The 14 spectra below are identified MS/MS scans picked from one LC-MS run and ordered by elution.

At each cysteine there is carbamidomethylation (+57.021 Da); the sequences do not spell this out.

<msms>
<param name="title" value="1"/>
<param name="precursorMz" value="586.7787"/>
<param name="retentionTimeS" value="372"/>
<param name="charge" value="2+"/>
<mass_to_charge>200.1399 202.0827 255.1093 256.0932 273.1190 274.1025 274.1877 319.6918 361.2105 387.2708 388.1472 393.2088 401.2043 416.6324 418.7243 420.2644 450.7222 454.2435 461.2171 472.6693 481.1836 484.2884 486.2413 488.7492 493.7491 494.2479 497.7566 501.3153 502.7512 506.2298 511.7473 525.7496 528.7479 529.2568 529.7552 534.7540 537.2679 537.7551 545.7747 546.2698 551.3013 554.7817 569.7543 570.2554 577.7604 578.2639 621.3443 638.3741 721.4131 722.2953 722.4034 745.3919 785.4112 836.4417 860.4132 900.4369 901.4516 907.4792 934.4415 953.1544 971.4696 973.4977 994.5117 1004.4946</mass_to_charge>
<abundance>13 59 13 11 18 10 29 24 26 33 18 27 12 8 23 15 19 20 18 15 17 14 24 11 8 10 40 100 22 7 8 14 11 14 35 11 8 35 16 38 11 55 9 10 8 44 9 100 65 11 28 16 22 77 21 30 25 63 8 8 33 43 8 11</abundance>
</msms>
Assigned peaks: 274.1877 -> y2, 387.2708 -> y3, 501.3153 -> y4, 638.3741 -> y5, 319.6918 -> y5^2, 785.4112 -> y6, 393.2088 -> y6^2, 900.4369 -> y7, 450.7222 -> y7^2, 971.4696 -> y8, 486.2413 -> y8^2, 529.7552 -> y9^2, 202.0827 -> b2, 273.1190 -> b3, 388.1472 -> b4, 484.2884 -> y4-NH3, 621.3443 -> y5-NH3, 721.4131 -> y6-CH4SO, 361.2105 -> y6-CH4SO^2, 836.4417 -> y7-CH4SO, 418.7243 -> y7-CH4SO^2, 907.4792 -> y8-CH4SO, 454.2435 -> y8-CH4SO^2, 994.5117 -> y9-CH4SO, 497.7566 -> y9-CH4SO^2, 255.1093 -> b3-H2O, 256.0932 -> b3-NH3, 934.4415 -> b9-CH4SO, 554.7817 -> precursor-CH4SO^2, 578.2639 -> precursor-NH3^2, 274.1025 -> int. SAD
What it could be:
1. NSADM[Oxidation]HNLVR [99%]
Error: +2.1 ppm
From protein: Basic juvenile hormone-suppressible protein 2-like (LOC113516016, A0A6J1WMG8)
Protein's organism: Galleria mellonella

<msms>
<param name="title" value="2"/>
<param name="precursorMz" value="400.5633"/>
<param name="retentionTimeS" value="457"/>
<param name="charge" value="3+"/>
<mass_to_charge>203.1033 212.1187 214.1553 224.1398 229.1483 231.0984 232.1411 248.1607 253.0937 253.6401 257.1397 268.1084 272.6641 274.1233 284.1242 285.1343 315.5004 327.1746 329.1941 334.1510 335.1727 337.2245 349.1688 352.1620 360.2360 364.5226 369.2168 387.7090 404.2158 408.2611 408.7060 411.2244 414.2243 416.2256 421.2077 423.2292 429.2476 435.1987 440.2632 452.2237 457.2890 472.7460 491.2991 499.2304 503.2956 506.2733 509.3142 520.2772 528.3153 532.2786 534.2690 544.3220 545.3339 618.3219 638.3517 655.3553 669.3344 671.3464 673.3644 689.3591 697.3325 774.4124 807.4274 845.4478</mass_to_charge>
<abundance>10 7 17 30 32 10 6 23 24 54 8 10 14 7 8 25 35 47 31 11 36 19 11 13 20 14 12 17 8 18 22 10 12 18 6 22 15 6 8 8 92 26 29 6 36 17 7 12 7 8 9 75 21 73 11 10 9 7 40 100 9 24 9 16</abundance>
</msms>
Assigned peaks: 360.2360 -> y3, 457.2890 -> y4, 229.1483 -> y4^2, 544.3220 -> y5, 272.6641 -> y5^2, 673.3644 -> y6, 774.4124 -> y7, 387.7090 -> y7^2, 845.4478 -> y8, 423.2292 -> y8^2, 440.2632 -> y4-NH3, 655.3553 -> y6-H2O, 414.2243 -> y8-H2O^2, 224.1398 -> b2-H2O, 337.2245 -> b3-H2O, 408.2611 -> b4-H2O, 509.3142 -> b5-H2O, 638.3517 -> b6-H2O, 214.1553 -> a2
What it could be:
1. QLIATESPGRK [99%]
Error: +0.9 ppm

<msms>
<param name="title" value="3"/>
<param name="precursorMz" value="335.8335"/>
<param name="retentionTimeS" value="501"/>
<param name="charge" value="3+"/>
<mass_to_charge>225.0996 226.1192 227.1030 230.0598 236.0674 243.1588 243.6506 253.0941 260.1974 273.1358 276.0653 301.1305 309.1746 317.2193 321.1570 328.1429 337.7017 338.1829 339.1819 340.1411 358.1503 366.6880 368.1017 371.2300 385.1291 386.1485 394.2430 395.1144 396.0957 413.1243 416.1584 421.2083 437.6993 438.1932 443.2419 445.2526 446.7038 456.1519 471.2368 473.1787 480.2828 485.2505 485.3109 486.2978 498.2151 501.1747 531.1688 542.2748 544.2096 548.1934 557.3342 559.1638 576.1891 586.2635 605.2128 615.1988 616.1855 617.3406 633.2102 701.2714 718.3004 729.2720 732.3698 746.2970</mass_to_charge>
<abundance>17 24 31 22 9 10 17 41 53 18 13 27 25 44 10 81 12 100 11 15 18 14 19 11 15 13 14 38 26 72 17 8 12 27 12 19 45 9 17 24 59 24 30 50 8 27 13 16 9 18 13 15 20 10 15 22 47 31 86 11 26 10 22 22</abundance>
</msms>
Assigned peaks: 260.1974 -> y2, 317.2193 -> y3, 480.2828 -> y4, 617.3406 -> y5, 309.1746 -> y5^2, 732.3698 -> y6, 366.6880 -> y6^2, 446.7038 -> y7^2, 746.2970 -> b6, 437.6993 -> y7-H2O^2, 438.1932 -> y7-NH3^2, 718.3004 -> a6, 358.1503 -> int. HYG, 413.1243 -> int. CDH, 416.1584 -> int. DHY, 471.2368 -> int. HYGI, 473.1787 -> int. DHYG, 576.1891 -> int. CDHY
What it could be:
1. LCDHYGIK [99%]
Error: +3.7 ppm
From protein: Basic juvenile hormone-suppressible protein 2-like (LOC113516016, A0A6J1WMG8)
Protein's organism: Galleria mellonella

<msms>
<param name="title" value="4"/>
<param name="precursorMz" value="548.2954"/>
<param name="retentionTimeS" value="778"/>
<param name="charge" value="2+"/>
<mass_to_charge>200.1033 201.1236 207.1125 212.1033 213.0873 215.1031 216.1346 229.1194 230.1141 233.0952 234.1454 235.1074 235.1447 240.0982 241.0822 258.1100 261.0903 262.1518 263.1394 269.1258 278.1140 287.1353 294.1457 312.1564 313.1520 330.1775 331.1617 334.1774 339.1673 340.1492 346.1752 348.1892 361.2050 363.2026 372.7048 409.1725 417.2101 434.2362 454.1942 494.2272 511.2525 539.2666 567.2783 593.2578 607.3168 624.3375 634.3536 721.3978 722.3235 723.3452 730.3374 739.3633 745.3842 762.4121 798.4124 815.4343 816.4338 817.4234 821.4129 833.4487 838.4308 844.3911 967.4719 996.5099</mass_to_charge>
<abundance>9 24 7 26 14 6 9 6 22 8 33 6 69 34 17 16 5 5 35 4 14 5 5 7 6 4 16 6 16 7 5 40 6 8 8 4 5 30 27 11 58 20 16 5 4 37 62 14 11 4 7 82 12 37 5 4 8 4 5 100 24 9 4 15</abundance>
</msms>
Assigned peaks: 262.1518 -> y2, 363.2026 -> y3, 434.2362 -> y4, 634.3536 -> y6, 762.4121 -> y7, 833.4487 -> y8, 996.5099 -> y9, 263.1394 -> b2, 334.1774 -> b3, 346.1752 -> y3-NH3, 417.2101 -> y4-NH3, 745.3842 -> y7-NH3, 372.7048 -> y7-H2O^2, 815.4343 -> y8-H2O, 816.4338 -> b8-H2O, 235.1447 -> a2, 269.1258 -> int. AQS-H2O, 287.1353 -> int. AQS
What it could be:
1. VYAQSIATSR [99%]
Error: +3.9 ppm
From protein: glutathione transferase (LOC113513243, A0ABM3MUR4)
Protein's organism: Galleria mellonella
Likely interfering peptide: QEVDLYNSK (2+, m/z 548.27): 234.1454 -> y2, 258.1100 -> b2, 348.1892 -> y3, 511.2525 -> y4, 624.3375 -> y5, 739.3633 -> y6, 838.4308 -> y7, 967.4719 -> y8

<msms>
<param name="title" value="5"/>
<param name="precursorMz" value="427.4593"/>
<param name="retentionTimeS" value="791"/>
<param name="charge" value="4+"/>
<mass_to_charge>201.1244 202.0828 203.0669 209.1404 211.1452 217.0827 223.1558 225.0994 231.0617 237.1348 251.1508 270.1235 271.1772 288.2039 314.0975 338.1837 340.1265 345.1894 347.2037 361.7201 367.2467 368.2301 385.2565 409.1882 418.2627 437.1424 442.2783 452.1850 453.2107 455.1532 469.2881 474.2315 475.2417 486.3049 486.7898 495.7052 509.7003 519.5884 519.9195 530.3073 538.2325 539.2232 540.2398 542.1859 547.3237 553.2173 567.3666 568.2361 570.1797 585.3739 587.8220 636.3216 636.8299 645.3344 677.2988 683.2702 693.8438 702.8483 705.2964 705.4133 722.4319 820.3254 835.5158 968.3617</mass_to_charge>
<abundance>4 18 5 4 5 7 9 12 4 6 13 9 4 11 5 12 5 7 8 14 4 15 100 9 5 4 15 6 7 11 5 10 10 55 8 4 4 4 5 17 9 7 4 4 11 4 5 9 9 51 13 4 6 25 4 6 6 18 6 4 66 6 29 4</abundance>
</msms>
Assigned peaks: 288.2039 -> y2, 385.2565 -> y3, 486.3049 -> y4, 585.3739 -> y5, 722.4319 -> y6, 361.7201 -> y6^2, 835.5158 -> y7, 418.2627 -> y7^2, 486.7898 -> y8^2, 530.3073 -> y9^2, 587.8220 -> y10^2, 645.3344 -> y11^2, 702.8483 -> y12^2, 202.0828 -> b2, 271.1772 -> y2-NH3, 367.2467 -> y3-H2O, 368.2301 -> y3-NH3, 567.3666 -> y5-H2O, 693.8438 -> y12-H2O^2, 968.3617 -> b9-NH3, 553.2173 -> b10-NH3^2, 201.1244 -> int. VT, 203.0669 -> int. DS, 209.1404 -> int. HV-CO, 211.1452 -> int. PI, 217.0827 -> int. TD, 223.1558 -> int. HL-CO, 225.0994 -> int. SH, 231.0617 -> int. DD, 237.1348 -> int. HV, 251.1508 -> int. HL, 338.1837 -> int. SHL, 340.1265 -> int. DSH, 453.2107 -> int. DSHL, 455.1532 -> int. DDSH, 475.2417 -> int. SHLH
What it could be:
1. SNTDDDSHLHVTPIR [99%]
Error: +3.6 ppm
From protein: EGF-like domain-containing protein (LOC113523011, A0A6J3C0D9)
Protein's organism: Galleria mellonella

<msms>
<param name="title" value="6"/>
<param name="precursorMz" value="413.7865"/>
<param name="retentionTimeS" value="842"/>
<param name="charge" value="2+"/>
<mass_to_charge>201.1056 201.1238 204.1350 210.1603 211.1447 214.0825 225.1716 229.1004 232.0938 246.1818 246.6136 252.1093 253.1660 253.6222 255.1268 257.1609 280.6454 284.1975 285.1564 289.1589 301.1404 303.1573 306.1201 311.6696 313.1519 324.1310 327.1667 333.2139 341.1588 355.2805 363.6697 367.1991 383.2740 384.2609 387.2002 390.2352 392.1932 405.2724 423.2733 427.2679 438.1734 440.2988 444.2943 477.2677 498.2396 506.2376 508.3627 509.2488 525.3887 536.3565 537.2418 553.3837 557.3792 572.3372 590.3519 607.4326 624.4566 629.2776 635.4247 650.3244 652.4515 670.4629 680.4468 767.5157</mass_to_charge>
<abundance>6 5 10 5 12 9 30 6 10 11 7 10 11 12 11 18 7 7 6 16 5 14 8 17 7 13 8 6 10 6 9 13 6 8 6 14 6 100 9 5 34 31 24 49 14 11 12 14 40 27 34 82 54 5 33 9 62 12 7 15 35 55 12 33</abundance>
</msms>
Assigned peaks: 444.2943 -> y4, 557.3792 -> y5, 670.4629 -> y6, 383.2740 -> b3, 440.2988 -> b4, 553.3837 -> b5, 652.4515 -> b6, 257.1609 -> y2-NH3, 427.2679 -> y4-NH3, 253.1660 -> b2-NH3, 423.2733 -> b4-NH3, 536.3565 -> b5-NH3, 635.4247 -> b6-NH3, 355.2805 -> a3, 525.3887 -> a5, 624.4566 -> a6, 405.2724 -> precursor-NH3^2, 284.1975 -> int. LIG
What it could be:
1. RLIGLVR [99%]
Error: +4.3 ppm
From protein: Basic juvenile hormone-suppressible protein 2-like (LOC113516016, A0A6J1WMG8)
Protein's organism: Galleria mellonella
Likely interfering peptide: GEHNVLLSGSVK (3+, m/z 413.90): 246.1818 -> y2, 324.1310 -> b3, 333.2139 -> y3, 390.2352 -> y4, 438.1734 -> b4, 477.2677 -> y5, 537.2418 -> b5, 590.3519 -> y6, 650.3244 -> b6

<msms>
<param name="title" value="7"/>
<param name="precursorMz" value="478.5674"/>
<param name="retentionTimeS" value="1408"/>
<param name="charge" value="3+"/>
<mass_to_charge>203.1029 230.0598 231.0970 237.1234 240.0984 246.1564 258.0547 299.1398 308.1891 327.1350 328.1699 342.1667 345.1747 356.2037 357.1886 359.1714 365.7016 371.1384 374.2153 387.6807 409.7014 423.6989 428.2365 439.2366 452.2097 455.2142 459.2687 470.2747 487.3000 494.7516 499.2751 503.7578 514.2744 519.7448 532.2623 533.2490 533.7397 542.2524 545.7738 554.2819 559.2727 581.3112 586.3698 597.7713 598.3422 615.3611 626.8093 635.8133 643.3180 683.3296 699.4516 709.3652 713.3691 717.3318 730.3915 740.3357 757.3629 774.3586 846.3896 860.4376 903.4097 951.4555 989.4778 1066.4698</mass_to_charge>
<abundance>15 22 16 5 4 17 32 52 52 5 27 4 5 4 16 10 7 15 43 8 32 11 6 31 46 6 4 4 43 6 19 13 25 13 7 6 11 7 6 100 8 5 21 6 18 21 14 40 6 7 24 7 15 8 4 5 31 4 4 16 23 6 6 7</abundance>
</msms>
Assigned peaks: 308.1891 -> y5^2, 730.3915 -> y6, 365.7016 -> y6^2, 439.2366 -> y7^2, 503.7578 -> y8^2, 554.2819 -> y9^2, 635.8133 -> y10^2, 327.1350 -> b2, 428.2365 -> y3-NH3, 499.2751 -> y4-NH3, 598.3422 -> y5-NH3, 713.3691 -> y6-NH3, 357.1886 -> y6-NH3^2, 860.4376 -> y7-NH3, 989.4778 -> y8-NH3, 494.7516 -> y8-H2O^2, 545.7738 -> y9-NH3^2, 626.8093 -> y10-H2O^2, 299.1398 -> a2, 203.1029 -> int. TE-CO, 231.0970 -> int. TE
What it could be:
1. YYTEFDVANRR [99%]
Error: +4.8 ppm
From protein: Cathepsin D (LOC113509730, A0A6J1WFY8)
Protein's organism: Galleria mellonella

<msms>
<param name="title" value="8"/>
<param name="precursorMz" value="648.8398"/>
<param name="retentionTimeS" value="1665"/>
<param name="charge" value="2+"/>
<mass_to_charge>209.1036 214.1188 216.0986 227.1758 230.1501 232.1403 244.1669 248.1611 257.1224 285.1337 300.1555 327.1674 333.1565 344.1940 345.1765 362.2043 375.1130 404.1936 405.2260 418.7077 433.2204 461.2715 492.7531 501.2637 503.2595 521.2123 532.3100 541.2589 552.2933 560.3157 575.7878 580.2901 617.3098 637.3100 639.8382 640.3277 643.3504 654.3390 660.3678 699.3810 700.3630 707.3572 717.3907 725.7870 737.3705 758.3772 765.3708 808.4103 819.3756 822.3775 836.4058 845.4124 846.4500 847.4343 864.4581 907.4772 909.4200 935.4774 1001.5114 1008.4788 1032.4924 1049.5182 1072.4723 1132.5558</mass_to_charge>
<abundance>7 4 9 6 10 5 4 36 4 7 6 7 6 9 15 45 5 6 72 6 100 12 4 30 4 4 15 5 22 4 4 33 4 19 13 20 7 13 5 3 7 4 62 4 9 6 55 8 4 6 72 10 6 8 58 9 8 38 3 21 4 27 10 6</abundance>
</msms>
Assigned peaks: 248.1611 -> y2, 362.2043 -> y3, 461.2715 -> y4, 532.3100 -> y5, 660.3678 -> y6, 717.3907 -> y7, 864.4581 -> y8, 1001.5114 -> y9, 501.2637 -> y9^2, 433.2204 -> b4, 580.2901 -> b5, 637.3100 -> b6, 765.3708 -> b7, 836.4058 -> b8, 418.7077 -> b8^2, 935.4774 -> b9, 1049.5182 -> b10, 575.7878 -> b11^2, 230.1501 -> y2-H2O, 344.1940 -> y3-H2O, 345.1765 -> y3-NH3, 699.3810 -> y7-H2O, 700.3630 -> y7-NH3, 846.4500 -> y8-H2O, 847.4343 -> y8-NH3, 492.7531 -> y9-NH3^2, 819.3756 -> b8-NH3, 1032.4924 -> b10-NH3, 1132.5558 -> b11-H2O, 405.2260 -> a4, 552.2933 -> a5, 737.3705 -> a7, 808.4103 -> a8, 907.4772 -> a9, 639.8382 -> precursor-H2O^2, 640.3277 -> precursor-NH3^2, 209.1036 -> int. AH, 214.1188 -> int. VN, 216.0986 -> int. NT, 285.1337 -> int. HF, 333.1565 -> int. FGQ, 404.1936 -> int. FGQA
What it could be:
1. [Gln->pyro-Glu]-QLAHFGQAVNTK [99%]
Error: +2.2 ppm
From protein: Lipase (LOC113514771, A0A6J1WJA5)
Protein's organism: Galleria mellonella

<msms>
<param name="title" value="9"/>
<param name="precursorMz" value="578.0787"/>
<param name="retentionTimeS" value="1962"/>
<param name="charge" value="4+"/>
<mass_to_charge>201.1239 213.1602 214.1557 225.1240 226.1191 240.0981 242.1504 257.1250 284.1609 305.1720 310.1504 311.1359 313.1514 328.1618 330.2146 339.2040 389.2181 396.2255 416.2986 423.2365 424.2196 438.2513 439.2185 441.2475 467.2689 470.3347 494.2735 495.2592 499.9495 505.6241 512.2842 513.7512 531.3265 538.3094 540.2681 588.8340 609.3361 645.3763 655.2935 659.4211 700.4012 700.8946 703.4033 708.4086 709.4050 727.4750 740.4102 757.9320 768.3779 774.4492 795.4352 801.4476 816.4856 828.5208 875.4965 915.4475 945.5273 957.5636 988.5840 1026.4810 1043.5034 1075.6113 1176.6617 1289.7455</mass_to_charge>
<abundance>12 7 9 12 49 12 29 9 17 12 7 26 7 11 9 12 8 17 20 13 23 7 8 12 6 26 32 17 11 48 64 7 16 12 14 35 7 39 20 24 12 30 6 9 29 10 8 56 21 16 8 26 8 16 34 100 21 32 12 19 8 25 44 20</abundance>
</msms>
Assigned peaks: 416.2986 -> y3, 531.3265 -> y4, 659.4211 -> y5, 330.2146 -> y5^2, 774.4492 -> y6, 875.4965 -> y7, 438.2513 -> y7^2, 988.5840 -> y8, 1075.6113 -> y9, 538.3094 -> y9^2, 1176.6617 -> y10, 588.8340 -> y10^2, 1289.7455 -> y11, 645.3763 -> y11^2, 709.4050 -> y12^2, 757.9320 -> y13^2, 505.6241 -> y13^3, 801.4476 -> y14^2, 257.1250 -> b2, 328.1618 -> b3, 441.2475 -> b4, 512.2842 -> b5, 609.3361 -> b6, 708.4086 -> b7, 795.4352 -> b8, 700.4012 -> y12-H2O^2, 700.8946 -> y12-NH3^2, 240.0981 -> b2-NH3, 310.1504 -> b3-H2O, 311.1359 -> b3-NH3, 423.2365 -> b4-H2O, 424.2196 -> b4-NH3, 494.2735 -> b5-H2O, 495.2592 -> b5-NH3, 201.1239 -> int. SL, 214.1557 -> int. QI-CO, 226.1191 -> int. PQ, 242.1504 -> int. QI, 284.1609 -> int. PVS, 313.1514 -> int. SPQ, 339.2040 -> int. PQI
What it could be:
1. QQAIAPVSPQITSLTDKDIKR [99%]
Error: +4.6 ppm
From protein: Gelsolin-like (LOC116413049, A0ABM3M9H5)
Protein's organism: Galleria mellonella

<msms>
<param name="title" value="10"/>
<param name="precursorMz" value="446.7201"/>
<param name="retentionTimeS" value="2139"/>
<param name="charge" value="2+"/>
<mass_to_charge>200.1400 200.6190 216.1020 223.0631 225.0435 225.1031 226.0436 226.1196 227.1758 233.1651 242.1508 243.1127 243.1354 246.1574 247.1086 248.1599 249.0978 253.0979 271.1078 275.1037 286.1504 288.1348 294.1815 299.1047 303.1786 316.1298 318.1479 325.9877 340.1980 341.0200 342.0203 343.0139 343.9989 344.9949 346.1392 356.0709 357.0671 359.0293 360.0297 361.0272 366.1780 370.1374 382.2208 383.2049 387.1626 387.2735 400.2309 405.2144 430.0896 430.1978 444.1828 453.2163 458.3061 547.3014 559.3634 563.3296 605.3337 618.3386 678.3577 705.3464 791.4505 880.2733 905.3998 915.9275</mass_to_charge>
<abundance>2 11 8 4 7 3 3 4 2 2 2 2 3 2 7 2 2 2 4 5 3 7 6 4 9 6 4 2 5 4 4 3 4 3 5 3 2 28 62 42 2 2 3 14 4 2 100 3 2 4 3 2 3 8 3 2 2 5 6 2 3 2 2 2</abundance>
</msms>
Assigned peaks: 246.1574 -> y2, 303.1786 -> y3, 400.2309 -> y4, 200.6190 -> y4^2, 547.3014 -> y5, 618.3386 -> y6, 275.1037 -> b2, 346.1392 -> b3, 286.1504 -> y3-NH3, 382.2208 -> y4-H2O, 383.2049 -> y4-NH3, 247.1086 -> a2, 318.1479 -> a3, 226.1196 -> int. PGA
What it could be:
1. [Gln->pyro-Glu]-QYAFPGAR [99%]
Error: +2.0 ppm

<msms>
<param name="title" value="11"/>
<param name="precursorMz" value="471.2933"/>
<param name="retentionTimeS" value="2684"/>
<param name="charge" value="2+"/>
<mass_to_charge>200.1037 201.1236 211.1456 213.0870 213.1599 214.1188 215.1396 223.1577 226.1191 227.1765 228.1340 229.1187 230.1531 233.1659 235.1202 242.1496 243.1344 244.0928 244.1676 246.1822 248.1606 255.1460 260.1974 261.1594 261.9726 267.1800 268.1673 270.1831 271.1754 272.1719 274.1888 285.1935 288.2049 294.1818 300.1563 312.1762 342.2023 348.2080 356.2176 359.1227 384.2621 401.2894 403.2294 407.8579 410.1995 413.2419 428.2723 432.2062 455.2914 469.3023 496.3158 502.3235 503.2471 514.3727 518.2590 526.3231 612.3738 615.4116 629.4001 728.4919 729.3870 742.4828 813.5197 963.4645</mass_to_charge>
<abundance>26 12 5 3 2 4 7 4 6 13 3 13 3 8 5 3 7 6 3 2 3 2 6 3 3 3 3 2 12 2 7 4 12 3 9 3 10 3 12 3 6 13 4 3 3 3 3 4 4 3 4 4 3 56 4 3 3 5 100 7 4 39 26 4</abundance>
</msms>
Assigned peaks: 288.2049 -> y2, 401.2894 -> y3, 514.3727 -> y4, 629.4001 -> y5, 742.4828 -> y6, 813.5197 -> y7, 200.1037 -> b3, 271.1754 -> y2-NH3, 384.2621 -> y3-NH3, 612.3738 -> y5-NH3, 410.1995 -> b5-H2O, 201.1236 -> int. LD-CO, 227.1765 -> int. LL, 229.1187 -> int. LD, 300.1563 -> int. ALD, 342.2023 -> int. LDL, 413.2419 -> int. ALDL, 455.2914 -> int. LDLL
What it could be:
1. GAALDLLLR [99%]
Error: +1.6 ppm
From protein: Microsomal triacylglycerol transfer protein (LOC113519991, A0ABM3MIC0)
Protein's organism: Galleria mellonella

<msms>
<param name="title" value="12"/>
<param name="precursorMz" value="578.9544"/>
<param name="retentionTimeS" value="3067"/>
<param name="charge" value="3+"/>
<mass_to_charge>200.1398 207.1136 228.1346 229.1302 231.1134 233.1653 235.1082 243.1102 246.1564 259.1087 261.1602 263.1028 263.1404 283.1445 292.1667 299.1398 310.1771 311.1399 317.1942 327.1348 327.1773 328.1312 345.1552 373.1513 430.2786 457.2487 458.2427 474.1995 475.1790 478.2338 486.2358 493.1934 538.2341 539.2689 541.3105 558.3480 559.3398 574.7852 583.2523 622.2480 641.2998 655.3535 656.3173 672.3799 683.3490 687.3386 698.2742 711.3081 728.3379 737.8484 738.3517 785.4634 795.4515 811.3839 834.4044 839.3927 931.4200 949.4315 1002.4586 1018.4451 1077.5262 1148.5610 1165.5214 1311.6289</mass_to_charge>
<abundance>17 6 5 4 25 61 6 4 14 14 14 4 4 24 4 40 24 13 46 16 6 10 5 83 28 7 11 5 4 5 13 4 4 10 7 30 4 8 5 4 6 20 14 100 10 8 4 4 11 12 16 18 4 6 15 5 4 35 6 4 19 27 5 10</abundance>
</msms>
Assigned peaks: 310.1771 -> y2, 457.2487 -> y3, 687.3386 -> y5, 834.4044 -> y6, 949.4315 -> y7, 1077.5262 -> y8, 539.2689 -> y8^2, 1148.5610 -> y9, 574.7852 -> y9^2, 1311.6289 -> y10, 656.3173 -> y10^2, 737.8484 -> y11^2, 811.3839 -> y12^2, 261.1602 -> b2, 292.1667 -> y2-H2O, 931.4200 -> y7-H2O, 233.1653 -> a2, 474.1995 -> int. FYY, 478.2338 -> int. YAKD, 493.1934 -> int. DFET, 738.3517 -> y11^2 isotope
What it could be:
1. LFYYAKDFETFYK [99%]
Error: +4.2 ppm

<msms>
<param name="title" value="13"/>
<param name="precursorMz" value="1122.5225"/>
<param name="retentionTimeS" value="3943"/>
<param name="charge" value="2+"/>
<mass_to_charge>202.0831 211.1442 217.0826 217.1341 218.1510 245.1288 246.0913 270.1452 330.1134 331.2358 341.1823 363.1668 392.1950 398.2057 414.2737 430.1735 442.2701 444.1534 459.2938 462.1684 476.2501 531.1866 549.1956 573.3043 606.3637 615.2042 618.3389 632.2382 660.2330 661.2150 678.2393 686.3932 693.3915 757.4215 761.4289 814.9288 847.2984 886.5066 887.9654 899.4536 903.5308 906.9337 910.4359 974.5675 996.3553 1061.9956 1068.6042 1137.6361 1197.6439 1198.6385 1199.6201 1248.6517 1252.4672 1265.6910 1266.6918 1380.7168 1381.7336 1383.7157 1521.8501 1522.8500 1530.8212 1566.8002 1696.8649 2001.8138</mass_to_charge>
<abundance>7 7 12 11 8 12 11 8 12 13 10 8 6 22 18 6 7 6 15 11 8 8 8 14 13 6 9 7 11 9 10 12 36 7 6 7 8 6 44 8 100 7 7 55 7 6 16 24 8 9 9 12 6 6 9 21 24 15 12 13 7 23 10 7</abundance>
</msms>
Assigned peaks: 218.1510 -> y2, 331.2358 -> y3, 459.2938 -> y4, 606.3637 -> y5, 693.3915 -> y6, 903.5308 -> y8, 974.5675 -> y9, 1137.6361 -> y10, 1265.6910 -> y11, 1380.7168 -> y12, 1566.8002 -> y13, 217.0826 -> b2, 462.1684 -> b4, 549.1956 -> b5, 678.2393 -> b6, 442.2701 -> y4-NH3, 886.5066 -> y8-NH3, 1248.6517 -> y11-NH3, 330.1134 -> b3-H2O, 444.1534 -> b4-H2O, 531.1866 -> b5-H2O, 660.2330 -> b6-H2O, 661.2150 -> b6-NH3, 847.2984 -> b7-NH3, 1252.4672 -> b10-H2O, 202.0831 -> int. NS, 211.1442 -> int. PI, 246.0913 -> int. MN, 363.1668 -> int. QYA, 430.1735 -> int. WDQ, 476.2501 -> int. ISFQ, 573.3043 -> int. PISFQ, 686.3932 -> int. PISFQL, 1266.6918 -> y11 isotope
What it could be:
1. DTMNSEWDQYAPISFQLAK [99%]
Error: +4.4 ppm
From protein: Carboxylic ester hydrolase (LOC113509382, A0ABM3MDG1)
Protein's organism: Galleria mellonella

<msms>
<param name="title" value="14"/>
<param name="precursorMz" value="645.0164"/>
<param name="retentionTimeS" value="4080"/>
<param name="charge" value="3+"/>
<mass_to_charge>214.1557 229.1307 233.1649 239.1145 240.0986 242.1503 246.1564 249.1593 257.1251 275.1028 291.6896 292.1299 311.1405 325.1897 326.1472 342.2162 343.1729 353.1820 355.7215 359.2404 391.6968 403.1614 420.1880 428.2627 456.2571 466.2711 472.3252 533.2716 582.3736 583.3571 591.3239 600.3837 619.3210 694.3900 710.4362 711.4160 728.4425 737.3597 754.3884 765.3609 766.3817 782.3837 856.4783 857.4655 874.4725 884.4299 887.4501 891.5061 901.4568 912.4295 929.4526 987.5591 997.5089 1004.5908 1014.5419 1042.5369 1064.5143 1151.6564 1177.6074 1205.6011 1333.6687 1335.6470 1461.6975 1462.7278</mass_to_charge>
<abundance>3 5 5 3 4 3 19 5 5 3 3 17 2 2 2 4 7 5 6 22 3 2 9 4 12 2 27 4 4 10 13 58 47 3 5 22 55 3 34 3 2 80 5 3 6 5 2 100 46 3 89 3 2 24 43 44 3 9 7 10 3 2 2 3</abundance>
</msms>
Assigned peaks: 246.1564 -> y2, 359.2404 -> y3, 472.3252 -> y4, 600.3837 -> y5, 728.4425 -> y6, 891.5061 -> y7, 1004.5908 -> y8, 1151.6564 -> y9, 343.1729 -> b3, 456.2571 -> b4, 619.3210 -> b5, 782.3837 -> b6, 391.6968 -> b6^2, 929.4526 -> b7, 1042.5369 -> b8, 1205.6011 -> b9, 1333.6687 -> b10, 229.1307 -> y2-NH3, 342.2162 -> y3-NH3, 583.3571 -> y5-NH3, 711.4160 -> y6-NH3, 874.4725 -> y7-NH3, 987.5591 -> y8-NH3, 326.1472 -> b3-NH3, 765.3609 -> b6-NH3, 912.4295 -> b7-NH3, 428.2627 -> a4, 591.3239 -> a5, 754.3884 -> a6, 901.4568 -> a7, 1014.5419 -> a8, 1177.6074 -> a9, 214.1557 -> int. QI-CO, 242.1503 -> int. QI, 257.1251 -> int. QQ, 292.1299 -> int. YQ, 311.1405 -> int. YF, 420.1880 -> int. YQQ, 533.2716 -> int. IYQQ
What it could be:
1. RGEIYYFIYQQILAR [99%]
Error: +0.8 ppm
From protein: Arylphorin-like (LOC113516215, A0ABM3N0F0)
Protein's organism: Galleria mellonella

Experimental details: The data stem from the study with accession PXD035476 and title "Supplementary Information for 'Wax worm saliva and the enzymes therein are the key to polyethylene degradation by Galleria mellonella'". Origin (species): Galleria mellonella. Saliva diluted in Tris-Cl/NaCl/DTT/glycerol buffer; tryptic peptides separated on Easy-nLC 1000 with PepMap C18 (15 cm), 60 min gradient; Q Exactive HF, data-dependent top-15 HCD, positive mode; Sequest/Proteome Discoverer search. The sample: material: saliva; time: larva; medium: beeswax. enzyme=trypsin. Spectra from Q Exactive HF.